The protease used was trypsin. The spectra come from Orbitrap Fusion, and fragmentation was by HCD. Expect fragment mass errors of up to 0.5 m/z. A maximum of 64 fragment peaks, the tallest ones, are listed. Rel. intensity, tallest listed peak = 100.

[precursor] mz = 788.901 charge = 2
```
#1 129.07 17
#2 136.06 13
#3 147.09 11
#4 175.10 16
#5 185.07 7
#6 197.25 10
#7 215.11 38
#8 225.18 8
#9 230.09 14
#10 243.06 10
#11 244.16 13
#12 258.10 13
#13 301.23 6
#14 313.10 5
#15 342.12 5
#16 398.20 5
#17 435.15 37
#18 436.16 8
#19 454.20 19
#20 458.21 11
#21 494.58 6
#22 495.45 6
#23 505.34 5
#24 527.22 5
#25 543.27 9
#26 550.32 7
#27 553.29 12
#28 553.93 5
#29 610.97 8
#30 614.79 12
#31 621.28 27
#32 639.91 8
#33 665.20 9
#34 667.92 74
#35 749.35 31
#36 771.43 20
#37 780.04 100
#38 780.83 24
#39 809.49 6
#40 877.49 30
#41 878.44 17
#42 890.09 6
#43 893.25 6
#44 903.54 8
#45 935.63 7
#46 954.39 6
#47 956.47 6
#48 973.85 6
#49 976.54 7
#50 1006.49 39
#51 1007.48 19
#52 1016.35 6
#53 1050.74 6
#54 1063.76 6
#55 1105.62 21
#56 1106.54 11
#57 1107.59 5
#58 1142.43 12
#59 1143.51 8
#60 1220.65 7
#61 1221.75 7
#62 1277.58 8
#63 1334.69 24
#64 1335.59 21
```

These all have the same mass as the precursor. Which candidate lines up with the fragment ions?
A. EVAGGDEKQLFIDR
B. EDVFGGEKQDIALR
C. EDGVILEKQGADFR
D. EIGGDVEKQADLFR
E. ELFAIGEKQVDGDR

Option D: EIGGDVEKQADLFR.

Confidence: 0.99
Ion assignments: 780.04 [parent-H2O^2+]; 667.92 [y12^2+]; 1006.49 [y8]; 215.11 [a2]; 435.15 [y3]; 749.35 [y6]; 877.49 [y7]; 621.28 [y5]; 1334.69 [y12]; 1335.59 [y12 13C]; 1105.62 [y9]; 1007.48 [y8 13C]; 454.20 [b5-H2O]; 878.44 [y7 13C]; 175.10 [y1]; 1142.43 [b11]; 553.29 [b6-H2O or y9^2+]; 1106.54 [y9 13C]; 243.06 [b2]; 543.27 [a6]; 1277.58 [y11]; 436.16 [y3 13C]; 610.97 [y10^2+]; 1143.51 [b11 13C]; 225.18 [b2-H2O]; 550.32 [y4]; 1220.65 [y10]; 956.47 [b9]